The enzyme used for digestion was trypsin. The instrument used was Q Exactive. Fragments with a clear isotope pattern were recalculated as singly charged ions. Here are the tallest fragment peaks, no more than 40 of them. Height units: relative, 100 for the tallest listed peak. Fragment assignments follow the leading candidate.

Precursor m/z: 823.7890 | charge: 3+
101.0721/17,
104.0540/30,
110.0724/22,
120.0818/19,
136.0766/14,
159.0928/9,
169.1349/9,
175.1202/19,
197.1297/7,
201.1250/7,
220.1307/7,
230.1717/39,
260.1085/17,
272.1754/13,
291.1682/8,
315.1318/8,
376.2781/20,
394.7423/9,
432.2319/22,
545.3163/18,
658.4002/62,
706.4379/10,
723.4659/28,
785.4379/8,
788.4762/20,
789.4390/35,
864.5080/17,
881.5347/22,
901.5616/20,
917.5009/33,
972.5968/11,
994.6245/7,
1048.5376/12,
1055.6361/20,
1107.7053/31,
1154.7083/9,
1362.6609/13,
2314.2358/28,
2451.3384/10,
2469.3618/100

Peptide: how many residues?
Its length is 20 residues.

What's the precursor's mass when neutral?
Neutral mass = 3 × (m/z − 1.00728) = 2468.345 Da.

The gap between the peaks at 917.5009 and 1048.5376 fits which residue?
The spacing of 131.0367 matches methionine (M), whose residue mass is 131.0405.

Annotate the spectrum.
175.1202 → y1
272.1754 → y2
723.4659 → y6
881.5347 → y8
994.6245 → y9
1107.7053 → y10
432.2319 → b2
545.3163 → b3
658.4002 → b4
789.4390 → b5
917.5009 → b6
1048.5376 → b7
1362.6609 → b10
706.4379 → y6-NH3
864.5080 → y8-NH3
2469.3618 → parent
169.1349 → internal PV-CO
197.1297 → internal PV
260.1085 → internal MQ
315.1318 → internal QAD
101.0721 → immonium Q
104.0540 → immonium M
230.1717 → whole tag

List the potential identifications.
(tmt)-SDLLMQMQADLLGTPVVRPR
ID confidence: 0.99
Close rivals: none in contention

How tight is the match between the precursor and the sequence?
The theoretical value, m/z 823.7888, yields a relative error of +0.2 ppm.

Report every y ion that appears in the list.
y1, y2, y6, y8, y9 and y10.

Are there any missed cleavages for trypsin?
No site was missed.